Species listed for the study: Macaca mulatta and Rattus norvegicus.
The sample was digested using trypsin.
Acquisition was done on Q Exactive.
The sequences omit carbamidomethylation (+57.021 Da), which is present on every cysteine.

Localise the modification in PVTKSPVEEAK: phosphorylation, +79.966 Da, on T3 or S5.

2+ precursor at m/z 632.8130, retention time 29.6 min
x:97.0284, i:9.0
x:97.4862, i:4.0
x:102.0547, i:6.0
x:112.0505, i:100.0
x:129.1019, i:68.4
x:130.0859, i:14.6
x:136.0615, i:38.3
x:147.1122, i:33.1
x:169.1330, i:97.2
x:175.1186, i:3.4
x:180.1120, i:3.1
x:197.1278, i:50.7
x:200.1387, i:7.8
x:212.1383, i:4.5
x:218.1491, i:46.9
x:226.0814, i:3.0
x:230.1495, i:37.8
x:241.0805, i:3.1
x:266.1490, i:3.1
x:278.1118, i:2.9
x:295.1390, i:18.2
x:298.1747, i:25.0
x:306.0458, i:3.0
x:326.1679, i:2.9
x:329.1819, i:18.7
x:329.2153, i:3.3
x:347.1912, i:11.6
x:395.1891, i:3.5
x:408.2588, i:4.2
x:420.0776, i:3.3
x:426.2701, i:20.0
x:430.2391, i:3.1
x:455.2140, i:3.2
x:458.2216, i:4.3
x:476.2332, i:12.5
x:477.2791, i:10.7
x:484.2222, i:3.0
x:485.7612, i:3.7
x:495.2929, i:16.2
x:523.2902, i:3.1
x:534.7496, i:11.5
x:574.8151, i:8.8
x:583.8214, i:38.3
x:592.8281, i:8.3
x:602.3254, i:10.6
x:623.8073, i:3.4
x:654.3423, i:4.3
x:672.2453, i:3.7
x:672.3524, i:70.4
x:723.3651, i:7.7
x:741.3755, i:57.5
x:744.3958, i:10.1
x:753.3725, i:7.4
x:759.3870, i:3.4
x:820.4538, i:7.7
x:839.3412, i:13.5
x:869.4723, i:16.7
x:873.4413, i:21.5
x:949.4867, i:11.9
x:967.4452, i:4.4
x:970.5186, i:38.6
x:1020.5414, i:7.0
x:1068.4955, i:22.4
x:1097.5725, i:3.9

Modification at S5 explains b3+ at 298.1747, b4+ at 426.2701 and y8+ at 967.4452; modification at T3 does not. Site = S5; peptide = PVTKS(ph)PVEEAK.

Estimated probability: 99%
What each peak is: {"102.0547": "Imm-E", "129.1019": "y1-H2O+", "130.0859": "y1-NH3+", "147.1122": "y1+", "169.1330": "a2+", "197.1278": "b2+", "200.1387": "y2-H2O+", "212.1383": "internal-TK-H2O", "218.1491": "y2+", "230.1495": "internal-TK", "298.1747": "b3+", "326.1679": "internal-PVE", "329.1819": "y3-H2O+", "329.2153": "internal-VTK", "347.1912": "y3+", "408.2588": "b4-H2O+", "426.2701": "b4+", "455.2140": "internal-PVEE", "458.2216": "y4-H2O+", "476.2332": "y4+", "484.2222": "y8++", "485.7612": "y9-H3PO4++", "495.2929": "b5-H3PO4+", "534.7496": "y9++", "583.8214": "parent-H3PO4++", "623.8073": "parent-H2O++", "654.3423": "y6-H2O+", "672.3524": "y6+", "741.3755": "y7-H3PO4+", "820.4538": "b8-H3PO4+", "869.4723": "y8-H3PO4+", "949.4867": "b9-H3PO4+", "967.4452": "y8+", "970.5186": "y9-H3PO4+", "1020.5414": "b10-H3PO4+", "1068.4955": "y9+"}